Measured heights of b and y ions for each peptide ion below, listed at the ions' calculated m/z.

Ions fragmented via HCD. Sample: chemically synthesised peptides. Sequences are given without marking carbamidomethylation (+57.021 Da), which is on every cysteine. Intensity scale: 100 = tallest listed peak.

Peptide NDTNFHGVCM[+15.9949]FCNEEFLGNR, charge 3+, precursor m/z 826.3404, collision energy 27
  175.119 -- 14 [y_1]
  230.077 -- 30 [b_2]
  289.162 -- 9 [y_2]
  331.125 -- 10 [b_3]
  346.183 -- 100 [y_3]
  459.267 -- 72 [y_4]
  523.211 -- 12 [b_9(2+)]
  569.751 -- 12 [y_9(2+)]
  592.236 -- 7 [b_5]
  596.729 -- 25 [b_10(2+)]
  606.336 -- 94 [y_5]
  643.285 -- 5 [y_10(2+)]
  670.263 -- 12 [b_11(2+)]
  716.803 -- 9 [y_11(2+)]
  729.295 -- 11 [b_6]
  735.378 -- 93 [y_6]
  750.279 -- 6 [b_12(2+)]
  786.317 -- 13 [b_7]
  796.818 -- 7 [y_12(2+)]
  807.300 -- 8 [b_13(2+)]
  864.421 -- 55 [y_7]
  871.821 -- 25 [b_14(2+)]
  885.385 -- 43 [b_8]
  936.343 -- 10 [b_15(2+)]
  943.393 -- 10 [y_15(2+)]
  978.464 -- 99 [y_8]
  1016.927 -- 7 [y_16(2+)]
  1045.416 -- 20 [b_9]
  1073.948 -- 5 [y_17(2+)]
  1124.472 -- 23 [y_18(2+)]
  1138.495 -- 57 [y_9]
  1181.986 -- 11 [y_19(2+)]
  1192.451 -- 22 [b_10]
  1285.563 -- 23 [y_10]
  1339.519 -- 23 [b_11]
  1499.550 -- 10 [b_12]

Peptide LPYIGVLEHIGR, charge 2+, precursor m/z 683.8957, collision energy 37
  175.119 -- 20 [y_1]
  211.144 -- 30 [b_2]
  232.140 -- 8 [y_2]
  345.224 -- 5 [y_3]
  362.709 -- 1 [y_6(2+)]
  374.207 -- 27 [b_3]
  412.243 -- 1 [y_7(2+)]
  440.754 -- 3 [y_8(2+)]
  482.283 -- 24 [y_4]
  487.292 -- 3 [b_4]
  497.296 -- 5 [y_9(2+)]
  578.827 -- 2 [y_10(2+)]
  611.326 -- 14 [y_5]
  627.354 -- 5 [y_11(2+)]
  643.381 -- 2 [b_6]
  724.410 -- 28 [y_6]
  823.478 -- 11 [y_7]
  880.500 -- 100 [y_8]
  993.584 -- 46 [y_9]
  1156.647 -- 30 [y_10]
  1253.700 -- 5 [y_11]

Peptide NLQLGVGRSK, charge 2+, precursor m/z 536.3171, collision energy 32
  147.113 -- 3 [y_1]
  228.134 -- 27 [b_2]
  234.145 -- 2 [y_2]
  356.193 -- 48 [b_3]
  422.754 -- 17 [y_8(2+)]
  447.267 -- 22 [y_4]
  469.277 -- 5 [b_4]
  479.296 -- 11 [y_9(2+)]
  546.336 -- 11 [y_5]
  603.357 -- 100 [y_6]
  716.441 -- 87 [y_7]
  844.500 -- 64 [y_8]

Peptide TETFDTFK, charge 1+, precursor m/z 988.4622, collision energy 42
  147.113 -- 49 [y_1]
  231.098 -- 100 [b_2]
  294.181 -- 48 [y_2]
  332.145 -- 41 [b_3]
  395.229 -- 44 [y_3]
  510.256 -- 17 [y_4]
  594.241 -- 7 [b_5]
  657.324 -- 9 [y_5]

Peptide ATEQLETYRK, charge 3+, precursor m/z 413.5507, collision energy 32
  147.113 -- 11 [y_1]
  173.092 -- 32 [b_2]
  233.642 -- 1 [y_3(2+)]
  284.166 -- 12 [y_4(2+)]
  303.214 -- 15 [y_2]
  348.687 -- 8 [y_5(2+)]
  405.229 -- 16 [y_6(2+)]
  466.277 -- 29 [y_3]
  469.259 -- 11 [y_7(2+)]
  533.780 -- 11 [y_8(2+)]
  567.325 -- 96 [y_4]
  584.304 -- 12 [y_9(2+)]
  696.367 -- 100 [y_5]
  809.452 -- 87 [y_6]
  937.510 -- 24 [y_7]

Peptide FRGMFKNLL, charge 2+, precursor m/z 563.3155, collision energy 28
  132.102 -- 4 [y_1]
  245.186 -- 20 [y_2]
  304.177 -- 4 [b_2]
  384.205 -- 16 [b_6(2+)]
  441.226 -- 72 [b_7(2+)]
  492.239 -- 12 [b_4]
  497.768 -- 100 [b_8(2+)]
  639.307 -- 36 [b_5]
  767.402 -- 88 [b_6]
  881.445 -- 32 [b_7]

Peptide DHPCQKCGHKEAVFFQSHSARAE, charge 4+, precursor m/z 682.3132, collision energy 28
  148.060 -- 10 [y_1]
  253.093 -- 78 [b_2]
  335.667 -- 5 [y_6(2+)]
  379.183 -- 5 [y_7(2+)]
  443.212 -- 2 [y_8(2+)]
  446.236 -- 3 [y_4]
  516.747 -- 6 [y_9(2+)]
  533.268 -- 16 [y_5]
  581.957 -- 3 [y_15(3+)]
  590.281 -- 5 [y_10(2+)]
  600.964 -- 5 [y_16(3+)]
  624.772 -- 5 [b_10(2+)]
  654.308 -- 11 [y_17(3+)]
  670.327 -- 14 [y_6]
  675.333 -- 3 [y_12(2+)]
  686.309 -- 2 [b_17(3+)]
  739.855 -- 8 [y_13(2+)]
  757.359 -- 15 [y_7]
  774.346 -- 5 [b_13(2+)]
  793.036 -- 8 [y_20(3+)]
  803.902 -- 6 [y_14(2+)]
  825.387 -- 100 [y_21(3+)]
  860.397 -- 3 [b_22(3+)]
  872.432 -- 5 [y_15(2+)]
  885.417 -- 7 [y_8]
  900.942 -- 6 [y_16(2+)]
  921.414 -- 3 [b_15(2+)]
  1032.486 -- 3 [y_9]

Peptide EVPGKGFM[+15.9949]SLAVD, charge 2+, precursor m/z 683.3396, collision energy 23
  229.118 -- 12 [b_2]
  233.113 -- 13 [y_2]
  304.150 -- 3 [y_3]
  531.768 -- 4 [b_10(2+)]
  567.287 -- 21 [b_11(2+)]
  569.284 -- 100 [y_11(2+)]
  616.821 -- 8 [b_12(2+)]
  1062.529 -- 2 [b_10]
  1133.566 -- 8 [b_11]
  1137.561 -- 14 [y_11]

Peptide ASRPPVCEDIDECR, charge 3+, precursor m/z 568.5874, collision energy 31
  158.092 -- 2 [b_3(2+)]
  159.076 -- 4 [b_2]
  175.119 -- 7 [y_1]
  206.619 -- 2 [b_4(2+)]
  255.145 -- 20 [b_5(2+)]
  304.679 -- 8 [b_6(2+)]
  315.178 -- 31 [b_3]
  335.150 -- 25 [y_2]
  346.655 -- 3 [y_5(2+)]
  384.695 -- 17 [b_7(2+)]
  412.230 -- 10 [b_4]
  449.216 -- 9 [b_8(2+)]
  464.192 -- 41 [y_3]
  506.729 -- 8 [b_9(2+)]
  548.705 -- 5 [y_8(2+)]
  563.271 -- 4 [b_10(2+)]
  579.219 -- 100 [y_4]
  608.352 -- 81 [b_6]
  646.766 -- 1 [y_10(2+)]
  692.303 -- 41 [y_5]
  695.292 -- 12 [y_11(2+)]
  768.382 -- 15 [b_7]
  773.343 -- 7 [y_12(2+)]
  807.330 -- 50 [y_6]
  816.859 -- 10 [y_13(2+)]
  897.425 -- 7 [b_8]
  936.373 -- 30 [y_7]
  1012.452 -- 37 [b_9]
  1096.403 -- 18 [y_8]

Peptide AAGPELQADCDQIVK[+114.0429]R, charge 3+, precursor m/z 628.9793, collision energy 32
  143.081 -- 16 [b_2]
  175.119 -- 23 [y_1]
  200.103 -- 8 [b_3]
  258.666 -- 2 [y_3(2+)]
  297.156 -- 1 [b_4]
  315.208 -- 2 [y_4(2+)]
  417.257 -- 35 [y_2]
  426.198 -- 6 [b_5]
  516.325 -- 100 [y_3]
  516.766 -- 4 [y_7(2+)]
  539.282 -- 13 [b_6]
  574.280 -- 2 [y_8(2+)]
  609.798 -- 5 [y_9(2+)]
  629.409 -- 57 [y_4]
  667.341 -- 7 [b_7]
  673.828 -- 4 [y_10(2+)]
  730.370 -- 3 [y_11(2+)]
  738.378 -- 4 [b_8]
  757.468 -- 25 [y_5]
  843.417 -- 5 [y_13(2+)]
  853.405 -- 5 [b_9]
  871.928 -- 5 [y_14(2+)]
  872.495 -- 19 [y_6]
  1013.436 -- 2 [b_10]
  1032.526 -- 14 [y_7]
  1128.463 -- 3 [b_11]
  1147.552 -- 16 [y_8]
  1218.590 -- 22 [y_9]
  1256.521 -- 2 [b_12]
  1346.648 -- 7 [y_10]
  1459.732 -- 2 [y_11]

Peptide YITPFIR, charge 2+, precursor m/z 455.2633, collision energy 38
  175.119 -- 60 [y_1]
  266.666 -- 25 [y_4(2+)]
  277.155 -- 31 [b_2]
  288.203 -- 28 [y_2]
  317.190 -- 1 [y_5(2+)]
  378.202 -- 2 [b_3]
  435.271 -- 33 [y_3]
  532.324 -- 100 [y_4]
  633.372 -- 86 [y_5]
  746.456 -- 100 [y_6]

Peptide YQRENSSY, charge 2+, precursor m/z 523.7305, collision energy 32
  182.081 -- 100 [y_1]
  269.113 -- 45 [y_2]
  292.129 -- 10 [b_2]
  346.162 -- 10 [b_5(2+)]
  389.678 -- 14 [b_6(2+)]
  577.273 -- 10 [b_4]
  691.316 -- 36 [b_5]
  755.332 -- 41 [y_6]
  778.348 -- 48 [b_6]
  865.380 -- 62 [b_7]
  883.390 -- 23 [y_7]

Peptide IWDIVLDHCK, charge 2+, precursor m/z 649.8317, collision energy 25
  147.113 -- 5 [y_1]
  300.171 -- 38 [b_2]
  307.143 -- 8 [y_2]
  415.198 -- 42 [b_3]
  444.202 -- 13 [y_3]
  500.250 -- 5 [y_8(2+)]
  528.282 -- 12 [b_4]
  559.229 -- 15 [y_4]
  593.290 -- 48 [y_9(2+)]
  627.350 -- 12 [b_5]
  672.313 -- 33 [y_5]
  740.434 -- 5 [b_6]
  771.382 -- 44 [y_6]
  855.461 -- 5 [b_7]
  884.466 -- 23 [y_7]
  992.520 -- 9 [b_8]
  999.493 -- 100 [y_8]
  1152.551 -- 2 [b_9]
  1185.572 -- 12 [y_9]